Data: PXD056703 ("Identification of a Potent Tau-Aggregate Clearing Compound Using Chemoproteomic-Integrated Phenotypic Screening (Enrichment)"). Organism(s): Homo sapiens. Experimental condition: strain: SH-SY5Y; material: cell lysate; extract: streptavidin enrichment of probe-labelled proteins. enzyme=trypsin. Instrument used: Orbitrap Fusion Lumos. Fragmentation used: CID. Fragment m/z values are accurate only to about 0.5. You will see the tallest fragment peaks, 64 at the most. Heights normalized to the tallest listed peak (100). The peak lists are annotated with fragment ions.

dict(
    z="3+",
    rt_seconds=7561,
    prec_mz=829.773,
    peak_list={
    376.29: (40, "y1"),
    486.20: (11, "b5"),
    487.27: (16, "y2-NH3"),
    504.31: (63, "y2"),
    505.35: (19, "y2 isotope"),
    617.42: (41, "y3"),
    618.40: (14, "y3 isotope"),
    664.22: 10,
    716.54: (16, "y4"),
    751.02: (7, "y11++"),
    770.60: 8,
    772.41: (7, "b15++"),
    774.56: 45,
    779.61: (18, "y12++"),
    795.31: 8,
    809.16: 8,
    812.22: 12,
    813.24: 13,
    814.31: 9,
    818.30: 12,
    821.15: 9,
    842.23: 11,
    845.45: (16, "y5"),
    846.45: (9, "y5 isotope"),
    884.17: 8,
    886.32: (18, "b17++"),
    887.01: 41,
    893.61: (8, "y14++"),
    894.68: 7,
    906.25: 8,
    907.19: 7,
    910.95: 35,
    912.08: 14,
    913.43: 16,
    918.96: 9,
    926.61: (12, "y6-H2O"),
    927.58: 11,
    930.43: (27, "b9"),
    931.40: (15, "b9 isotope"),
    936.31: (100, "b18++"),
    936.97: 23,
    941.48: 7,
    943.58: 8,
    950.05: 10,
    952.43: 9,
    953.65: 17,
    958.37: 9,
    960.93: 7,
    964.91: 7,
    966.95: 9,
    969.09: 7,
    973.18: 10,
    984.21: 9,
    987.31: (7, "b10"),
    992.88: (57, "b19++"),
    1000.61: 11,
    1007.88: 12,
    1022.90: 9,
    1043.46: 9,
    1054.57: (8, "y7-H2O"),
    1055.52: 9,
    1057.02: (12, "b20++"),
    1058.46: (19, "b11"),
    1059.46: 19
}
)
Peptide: EAALTSEEVGADLEQVEVLQK(tmt) [almost certain]
Elemental formula: C104[13C]4H180N25[15N]O40
Bond coverage: 11 of 20
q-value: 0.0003
Neutral mass: 2486.297 Da
Residues the ladder does not order: E1-T5, S6-E7, E8-V9, D12-Q15